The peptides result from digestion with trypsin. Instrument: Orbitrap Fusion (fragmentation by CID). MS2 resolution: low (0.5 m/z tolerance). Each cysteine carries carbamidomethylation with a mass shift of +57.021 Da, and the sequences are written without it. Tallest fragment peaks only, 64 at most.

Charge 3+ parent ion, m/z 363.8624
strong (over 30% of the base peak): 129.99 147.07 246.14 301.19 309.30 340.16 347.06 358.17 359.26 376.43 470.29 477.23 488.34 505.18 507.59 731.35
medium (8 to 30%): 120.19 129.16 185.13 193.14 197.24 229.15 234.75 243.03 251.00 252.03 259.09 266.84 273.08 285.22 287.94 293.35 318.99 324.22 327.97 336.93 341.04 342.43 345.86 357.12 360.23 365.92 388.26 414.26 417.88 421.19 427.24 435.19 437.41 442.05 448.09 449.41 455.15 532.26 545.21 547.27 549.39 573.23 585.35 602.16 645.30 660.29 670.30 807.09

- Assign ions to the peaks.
  147.07 y1, 246.14 y2, 359.26 y3, 488.34 y4, 585.35 y5, 293.35 y5(2+), 435.19 y7(2+), 505.18 b4, 731.35 b6, 229.15 y2-17, 340.16 b3-18, 193.14 a2, 120.19 Imm-F, 360.23 y3 iso1

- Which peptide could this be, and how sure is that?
  GYHFPELVK
Estimated confidence: confident, 99%

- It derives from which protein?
  Nucleolar protein 56 (NOP56, O00567), residues 194 to 202.

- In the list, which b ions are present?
  b4 and b6.